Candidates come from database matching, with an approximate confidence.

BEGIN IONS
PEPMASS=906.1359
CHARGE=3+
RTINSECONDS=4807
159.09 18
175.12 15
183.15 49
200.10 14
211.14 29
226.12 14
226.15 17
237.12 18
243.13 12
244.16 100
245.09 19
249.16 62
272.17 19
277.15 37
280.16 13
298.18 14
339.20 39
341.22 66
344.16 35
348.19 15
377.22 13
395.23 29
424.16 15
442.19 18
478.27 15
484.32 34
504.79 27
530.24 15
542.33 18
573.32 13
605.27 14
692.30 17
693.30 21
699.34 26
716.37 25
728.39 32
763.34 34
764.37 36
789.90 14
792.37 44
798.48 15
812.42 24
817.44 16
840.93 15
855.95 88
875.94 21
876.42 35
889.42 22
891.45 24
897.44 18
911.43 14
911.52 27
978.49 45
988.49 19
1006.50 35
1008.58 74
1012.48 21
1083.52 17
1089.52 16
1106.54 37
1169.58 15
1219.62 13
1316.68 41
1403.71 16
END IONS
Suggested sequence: TLPM[Oxidation]VWYVPPLSPIQSYADAGGLPK (confidence 90%)
Bond coverage: 10 of 24 | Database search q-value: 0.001 | Precursor neutral mass: 2715.386 Da | Residues whose order the peaks leave open: T1-V8, P9-L11, A18-D19, A20-L23, P24-K25
Marked peaks: y2 at 244.16; y6 at 542.33; y8 at 728.39; y9 at 891.45; y10 at 978.49; y11 at 1106.54; y12 at 1219.62; y13 at 1316.68; y14 at 1403.71; y17^2 at 855.95; b8 at 1006.50; y2-H2O at 226.15; y11-NH3 at 1089.52; b4-CH4SO at 395.23; b7-H2O at 889.42; b8-H2O at 988.49; int PLS-H2O at 280.16; int PLS at 298.18; int PIQ at 339.20; int PM[Oxidation]V at 344.16; int PM[Oxidation]VW at 530.24; int PM[Oxidation]VWY at 693.30; int PM[Oxidation]VWYV at 792.37; immonium W at 159.09

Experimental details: Digestion: trypsin. Acquired on Orbitrap Fusion Lumos with HCD.